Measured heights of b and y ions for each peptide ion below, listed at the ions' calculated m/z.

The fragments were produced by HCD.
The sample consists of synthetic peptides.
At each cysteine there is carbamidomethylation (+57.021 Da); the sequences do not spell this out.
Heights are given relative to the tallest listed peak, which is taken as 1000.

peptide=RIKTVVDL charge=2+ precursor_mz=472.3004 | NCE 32
132.102 360 <y1>
247.129 850 <y2>
270.192 80 <b2>
299.705 230 <b5++>
346.197 80 <y3>
349.240 190 <b6++>
398.287 230 <b3>
406.753 640 <b7++>
499.335 220 <b4>
598.404 1000 <b5>
697.472 830 <b6>
812.499 450 <b7>

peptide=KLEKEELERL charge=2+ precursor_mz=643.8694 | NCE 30
132.102 22 <y1>
242.186 172 <b2>
288.203 183 <y2>
371.229 247 <b3>
417.246 118 <y3>
458.759 172 <y7++>
499.324 151 <b4>
500.271 22 <b8++>
523.280 247 <y8++>
530.330 204 <y4>
578.322 258 <b9++>
579.822 441 <y9++>
628.366 65 <b5>
659.372 344 <y5>
757.409 54 <b6>
788.415 677 <y6>
870.493 22 <b7>
916.510 581 <y7>
999.536 65 <b8>
1045.552 1000 <y8>
1158.636 494 <y9>

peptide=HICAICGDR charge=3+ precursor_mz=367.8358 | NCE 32
175.119 520 <y1>
206.094 40 <b3++>
251.150 320 <b2>
254.103 40 <y4++>
290.146 70 <y2>
347.167 380 <y3>
411.181 350 <b3>
482.218 470 <b4>
507.198 1000 <y4>
595.302 40 <b5>
620.282 60 <y5>

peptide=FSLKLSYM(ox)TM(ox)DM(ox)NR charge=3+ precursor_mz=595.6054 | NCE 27
175.119 233 <y1>
235.108 616 <b2>
289.162 68 <y2>
349.633 219 <y5++>
400.157 370 <y6++>
436.197 343 <y3>
473.675 260 <y7++>
476.287 96 <b4>
493.754 315 <b8++>
544.278 82 <b9++>
551.224 945 <y4>
555.207 110 <y8++>
598.723 110 <y9++>
676.403 233 <b6>
698.260 644 <y5>
719.312 343 <y11++>
775.854 932 <y12++>
799.307 1000 <y6>
819.370 945 <y13++>
839.466 712 <b7>
946.343 96 <y7>
986.502 137 <b8>

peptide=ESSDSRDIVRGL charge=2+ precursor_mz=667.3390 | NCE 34
132.102 20 <y1>
189.123 60 <y2>
217.082 30 <b2>
345.224 80 <y3>
414.756 20 <y7++>
444.293 80 <y4>
458.272 1000 <y8++>
515.786 30 <y9++>
557.377 180 <y5>
559.302 50 <y10++>
573.281 120 <b10++>
601.792 150 <b11++>
602.818 220 <y11++>
662.274 30 <b6>
672.404 140 <y6>
777.301 130 <b7>
890.385 40 <b8>
989.453 60 <b9>

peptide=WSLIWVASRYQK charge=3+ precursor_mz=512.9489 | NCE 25
147.113 60 <y1>
274.119 140 <b2>
341.188 10 <y5++>
376.706 80 <y6++>
387.203 20 <b3>
426.240 160 <y7++>
500.287 50 <b4>
519.280 440 <y8++>
575.822 420 <y9++>
594.336 10 <y4>
632.364 650 <y10++>
675.880 1000 <y11++>
681.368 90 <y5>
695.867 150 <b11++>
752.405 190 <y6>
851.473 90 <y7>
1037.553 70 <y8>

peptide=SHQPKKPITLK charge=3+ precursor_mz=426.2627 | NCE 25
147.113 290 <y1>
225.098 1000 <b2>
260.197 90 <y2>
286.194 720 <y5++>
289.656 80 <b5++>
350.242 170 <y6++>
353.157 510 <b3>
353.703 750 <b6++>
361.245 120 <y3>
462.816 330 <y8++>
474.329 60 <y4>
509.296 70 <b9++>
526.845 90 <y9++>
565.838 280 <b10++>
571.381 920 <y5>
578.305 160 <b5>
595.374 80 <y10++>
699.476 130 <y6>
706.399 120 <b6>

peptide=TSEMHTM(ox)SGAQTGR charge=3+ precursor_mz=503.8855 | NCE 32
175.119 60 <y1>
189.087 370 <b2>
232.140 50 <y2>
333.188 310 <y3>
461.247 420 <y4>
531.243 440 <y10++>
532.284 260 <y5>
586.229 40 <b5>
589.305 280 <y6>
596.763 310 <y11++>
661.285 400 <y12++>
676.337 420 <y7>
687.277 50 <b6>
704.801 1000 <y13++>
823.373 150 <y8>
924.420 300 <y9>

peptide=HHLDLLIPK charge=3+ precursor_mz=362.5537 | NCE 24
147.113 120 <y1>
179.128 10 <y3++>
194.608 10 <b3++>
235.670 20 <y4++>
244.166 1000 <y2>
252.122 440 <b4++>
275.125 290 <b2>
292.213 20 <y5++>
308.664 70 <b5++>
357.250 280 <y3>
365.206 30 <b6++>
388.209 40 <b3>
470.334 130 <y4>
503.236 430 <b4>
583.418 50 <y5>
616.320 360 <b5>
698.445 20 <y6>
729.404 200 <b6>
842.488 20 <b7>

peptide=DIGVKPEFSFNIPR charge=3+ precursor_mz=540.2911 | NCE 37
175.119 111 <y1>
229.118 200 <b2>
272.172 333 <y2>
286.140 133 <b3>
385.208 44 <b4>
385.256 111 <y3>
499.299 444 <y4>
553.785 67 <y9++>
617.833 133 <y10++>
646.367 244 <y5>
733.399 244 <y6>
739.398 44 <b7>
880.468 200 <y7>
886.467 22 <b8>
1009.510 111 <y8>
1106.563 1000 <y9>

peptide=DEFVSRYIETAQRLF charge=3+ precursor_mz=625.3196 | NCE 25
166.086 120 <y1>
245.077 530 <b2>
279.170 20 <y2>
317.687 20 <y5++>
367.677 50 <b6++>
368.211 60 <y6++>
392.145 230 <b3>
432.732 10 <y7++>
435.271 50 <y3>
449.209 40 <b7++>
491.214 60 <b4>
505.751 30 <b8++>
563.330 210 <y4>
570.272 60 <b9++>
620.796 30 <b10++>
634.367 150 <y5>
648.857 40 <y10++>
692.373 600 <y11++>
734.347 70 <b6>
735.415 250 <y6>
741.907 610 <y12++>
798.394 50 <b13++>
815.441 1000 <y13++>
854.936 80 <b14++>
864.457 260 <y7>
897.410 140 <b7>
977.541 20 <y8>
1010.494 70 <b8>
1139.537 50 <b9>
1240.584 10 <b10>